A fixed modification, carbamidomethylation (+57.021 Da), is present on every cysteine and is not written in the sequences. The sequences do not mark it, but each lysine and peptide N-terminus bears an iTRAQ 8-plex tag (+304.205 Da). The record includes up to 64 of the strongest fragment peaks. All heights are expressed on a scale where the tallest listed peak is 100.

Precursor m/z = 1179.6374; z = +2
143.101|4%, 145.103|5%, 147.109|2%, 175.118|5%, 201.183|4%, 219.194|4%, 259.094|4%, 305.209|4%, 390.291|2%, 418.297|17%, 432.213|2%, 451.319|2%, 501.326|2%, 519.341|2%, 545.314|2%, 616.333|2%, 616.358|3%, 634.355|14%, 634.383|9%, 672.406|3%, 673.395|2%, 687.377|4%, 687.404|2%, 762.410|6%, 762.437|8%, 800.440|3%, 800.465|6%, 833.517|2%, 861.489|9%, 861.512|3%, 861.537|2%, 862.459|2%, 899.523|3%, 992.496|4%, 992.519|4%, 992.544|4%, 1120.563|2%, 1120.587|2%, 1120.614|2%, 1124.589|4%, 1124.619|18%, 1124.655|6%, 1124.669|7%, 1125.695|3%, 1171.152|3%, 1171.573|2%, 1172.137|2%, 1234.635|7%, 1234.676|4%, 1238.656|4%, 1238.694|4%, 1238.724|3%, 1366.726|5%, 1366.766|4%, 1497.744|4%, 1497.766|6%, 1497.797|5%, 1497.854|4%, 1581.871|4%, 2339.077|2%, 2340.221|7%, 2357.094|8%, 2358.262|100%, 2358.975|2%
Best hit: LTDQVMQNPQVLAALQER (very high, 99%)
Modified residues: only the fixed ones | Monoisotopic mass: 2357.2680 Da | Explained intensity: 54% | Bonds covered: 15 of 17 | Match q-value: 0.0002 | From protein: Nucleosome assembly protein 1 like 4 (NAP1L4, A0ABI7W9H2) | Protein's organism: Felis catus | Order not fixed by the main ion series: P9-Q10, Q16-E17
Interpreted peaks: y1 +R = 175.118, y3 +QE = 432.213, y4 +L = 545.314, y5 +A = 616.333, y6 +A = 687.377, y7 +L = 800.465, y8 +V = 899.523, y10 +PQ = 1124.655, y11 +N = 1238.694, y12 +Q = 1366.726, y13 +M = 1497.797, b1 +L = 418.297, b2 +T = 519.341, b3 +D = 634.383, b4 +Q = 762.437, b5 +V = 861.489, b6 +M = 992.544, b7 +Q = 1120.587, b8 +N = 1234.635, b2-18 = 501.326, b3-18 = 616.358, prec = 2358.262

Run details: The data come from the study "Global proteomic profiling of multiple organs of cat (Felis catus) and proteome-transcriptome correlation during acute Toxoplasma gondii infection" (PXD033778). The biological source of the sample is Felis catus. Experimental condition: time: 7 days post-infection. The peptides come from proteins digested with trypsin. The spectra were recorded on TripleTOF 5600.